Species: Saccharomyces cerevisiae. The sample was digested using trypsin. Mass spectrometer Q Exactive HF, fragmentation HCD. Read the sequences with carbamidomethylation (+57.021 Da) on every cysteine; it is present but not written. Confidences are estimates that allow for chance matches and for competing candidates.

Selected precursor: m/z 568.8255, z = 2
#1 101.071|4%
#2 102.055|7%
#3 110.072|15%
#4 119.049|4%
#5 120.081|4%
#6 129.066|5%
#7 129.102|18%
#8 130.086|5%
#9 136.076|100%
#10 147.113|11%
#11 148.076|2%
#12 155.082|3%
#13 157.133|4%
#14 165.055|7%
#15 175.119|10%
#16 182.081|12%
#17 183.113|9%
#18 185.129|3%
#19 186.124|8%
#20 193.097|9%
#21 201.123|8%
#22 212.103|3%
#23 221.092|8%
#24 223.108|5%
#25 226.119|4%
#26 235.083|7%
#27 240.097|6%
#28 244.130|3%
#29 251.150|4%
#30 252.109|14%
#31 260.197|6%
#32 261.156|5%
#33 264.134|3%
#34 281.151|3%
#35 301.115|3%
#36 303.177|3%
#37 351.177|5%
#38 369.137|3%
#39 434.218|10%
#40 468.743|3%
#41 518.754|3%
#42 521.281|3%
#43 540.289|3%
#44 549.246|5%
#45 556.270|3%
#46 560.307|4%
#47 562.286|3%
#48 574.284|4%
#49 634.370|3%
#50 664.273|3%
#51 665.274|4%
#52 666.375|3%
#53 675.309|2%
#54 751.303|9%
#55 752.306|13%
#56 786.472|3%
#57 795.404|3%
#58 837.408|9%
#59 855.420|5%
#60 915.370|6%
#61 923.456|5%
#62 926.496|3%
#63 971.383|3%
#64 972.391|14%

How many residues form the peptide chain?
10 residues long.

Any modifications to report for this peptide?
No, nothing to report.

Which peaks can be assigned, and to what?
immonium E at 102.055, immonium H at 110.072, y1-H2O at 129.102, y1-NH3 at 130.086, y1 at 147.113, b2-NH3 at 235.083, y2-NH3 at 244.130, b2 at 252.109, y2 at 261.156, b3 at 351.177, b5 at 521.281, precursor-NH3 2+ at 560.307, b6 at 634.370, y7 at 786.472

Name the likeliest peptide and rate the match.
NHVVALIENK [0.99]